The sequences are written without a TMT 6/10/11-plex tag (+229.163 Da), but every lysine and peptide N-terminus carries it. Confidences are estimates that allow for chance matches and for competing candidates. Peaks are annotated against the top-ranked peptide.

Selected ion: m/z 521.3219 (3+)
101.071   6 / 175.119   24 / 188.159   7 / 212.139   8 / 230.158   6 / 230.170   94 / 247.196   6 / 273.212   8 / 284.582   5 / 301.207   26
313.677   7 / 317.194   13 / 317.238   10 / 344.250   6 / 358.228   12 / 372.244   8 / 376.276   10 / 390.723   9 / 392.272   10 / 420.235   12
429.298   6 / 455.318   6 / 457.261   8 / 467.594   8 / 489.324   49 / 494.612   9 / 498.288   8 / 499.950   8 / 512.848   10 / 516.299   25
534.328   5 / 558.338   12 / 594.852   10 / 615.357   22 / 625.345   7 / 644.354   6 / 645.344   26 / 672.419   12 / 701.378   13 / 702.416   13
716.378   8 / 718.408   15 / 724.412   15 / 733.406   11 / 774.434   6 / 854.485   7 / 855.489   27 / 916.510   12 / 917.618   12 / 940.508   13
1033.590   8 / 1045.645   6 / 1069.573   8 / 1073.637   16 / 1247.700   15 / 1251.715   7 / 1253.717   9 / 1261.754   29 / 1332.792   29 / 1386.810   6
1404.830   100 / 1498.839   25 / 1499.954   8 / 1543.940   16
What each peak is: 230.17 is tag ion, 273.21 is a1+, 301.21 is b1+, 344.25 is a2+, 372.24 is b2+, 376.28 is y1+, 489.32 is y2+, 498.29 is b4-H2O+, 516.30 is b4+, 645.34 is b5+, 716.38 is b6+, 917.62 is y4+, 1045.65 is a7+, 1073.64 is b7+, 1261.75 is y8+
Match: AASGEAKP[+15.9949]K
Reliability: 90%
Other candidates: none
Modified residues: oxidation on P8
Formula: C60[13C]12H123N14[15N]3O20
Calculated mass: 1560.9444 Da
Precursor mass error: -0.3 ppm
Explained intensity: 35%
Bonds covered: 7 of 8
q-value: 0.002
Precursor neutral mass: 1560.944 Da

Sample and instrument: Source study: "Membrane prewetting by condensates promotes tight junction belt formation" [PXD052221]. Taxon: Canis lupus familiaris. Conditions of this sample: strain: MDCK-II. Digestion enzyme: trypsin. MS instrument: Orbitrap Fusion Lumos.